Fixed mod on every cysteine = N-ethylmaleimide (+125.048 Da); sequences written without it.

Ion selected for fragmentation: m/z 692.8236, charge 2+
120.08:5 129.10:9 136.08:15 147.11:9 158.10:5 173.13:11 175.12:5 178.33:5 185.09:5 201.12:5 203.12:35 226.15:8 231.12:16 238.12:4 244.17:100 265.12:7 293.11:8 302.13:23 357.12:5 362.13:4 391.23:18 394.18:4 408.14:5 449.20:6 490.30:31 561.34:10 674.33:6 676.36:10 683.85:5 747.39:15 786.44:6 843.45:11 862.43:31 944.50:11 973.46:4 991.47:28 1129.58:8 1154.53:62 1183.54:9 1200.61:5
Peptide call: MVYEDADSVTVR, probability 99%
Mods: none
Molecular formula: C58H93N15O22S
Theoretical neutral mass: 1383.6340 Da
Cleavages seen: 7 of 11
Neutral mass: 1383.633 Da
Fragment annotation:
* 136.08 = Y immonium
* 173.13 = internal VT-CO
* 175.12 = y(1)
* 201.12 = internal VT
* 203.12 = a(2)
* 231.12 = b(2)
* 265.12 = internal YE-CO
* 293.11 = internal YE
* 302.13 = internal DSV
* 394.18 = b(3)
* 408.14 = internal YED
* 561.34 = y(5)
* 676.36 = y(6)
* 747.39 = y(7)
* 862.43 = y(8)
* 973.46 = y(9)-H2O
* 991.47 = y(9)
* 1154.53 = y(10)

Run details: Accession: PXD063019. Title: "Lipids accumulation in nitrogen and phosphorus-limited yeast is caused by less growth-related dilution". Organisms in this study: Yarrowia lipolytica and Rhodotorula toruloides. Experimental condition: strain: IFO0880; material: cells; method: label-free data-dependent acquisition, Orbitrap Fusion Lumos. For digestion, trypsin was used. These are HCD spectra.